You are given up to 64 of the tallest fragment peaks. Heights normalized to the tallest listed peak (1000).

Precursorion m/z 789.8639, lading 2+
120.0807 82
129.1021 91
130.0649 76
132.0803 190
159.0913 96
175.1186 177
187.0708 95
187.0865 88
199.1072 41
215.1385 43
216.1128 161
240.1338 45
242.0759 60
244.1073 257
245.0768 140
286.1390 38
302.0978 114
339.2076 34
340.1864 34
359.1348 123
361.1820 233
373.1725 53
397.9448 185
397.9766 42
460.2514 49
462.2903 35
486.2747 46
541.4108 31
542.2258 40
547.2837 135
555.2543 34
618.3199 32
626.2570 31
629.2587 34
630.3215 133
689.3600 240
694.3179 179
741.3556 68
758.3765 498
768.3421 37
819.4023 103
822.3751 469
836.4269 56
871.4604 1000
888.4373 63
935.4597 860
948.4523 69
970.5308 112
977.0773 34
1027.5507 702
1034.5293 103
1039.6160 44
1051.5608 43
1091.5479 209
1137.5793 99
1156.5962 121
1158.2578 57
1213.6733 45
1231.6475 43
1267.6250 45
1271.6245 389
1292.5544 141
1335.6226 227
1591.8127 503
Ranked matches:
1. GWDEGVIQM[+15.9949]SVGER (99%)
PTMs: oxidation on M9; Elemental formula: C66H103N19O24S; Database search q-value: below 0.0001; Protein: peptidylprolyl isomerase (Q8MTB4); Protein positions: 59-72; Organism: Schistosoma mansoni; Stretches of unproven order: G1-W2, G12-E13
Ions assigned: [(159.09, "immonium W"), (175.12, "y(1)"), (216.11, "a(2)"), (244.11, "b(2)"), (286.14, "EGV internal"), (302.10, "DEG internal"), (359.13, "b(3)"), (361.18, "y(3)"), (373.17, "SVGE internal"), (460.25, "y(4)"), (547.28, "y(5)"), (626.26, "b(6)-H2O"), (630.32, "y(6)-CH4SO"), (694.32, "y(6)"), (758.38, "y(7)-CH4SO"), (822.38, "y(7)"), (871.46, "y(8)-CH4SO"), (935.46, "y(8)"), (970.53, "y(9)-CH4SO"), (1027.55, "y(10)-CH4SO"), (1034.53, "y(9)"), (1091.55, "y(10)"), (1156.60, "y(11)-CH4SO"), (1271.62, "y(12)-CH4SO"), (1335.62, "y(12)")]

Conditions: The sample originates from Schistosoma mansoni. Experimental condition: material: esophageal fragment of adult worm; time: adult, 45 days after mouse infection. Digestion: trypsin. The measurements were made on Q Exactive HF.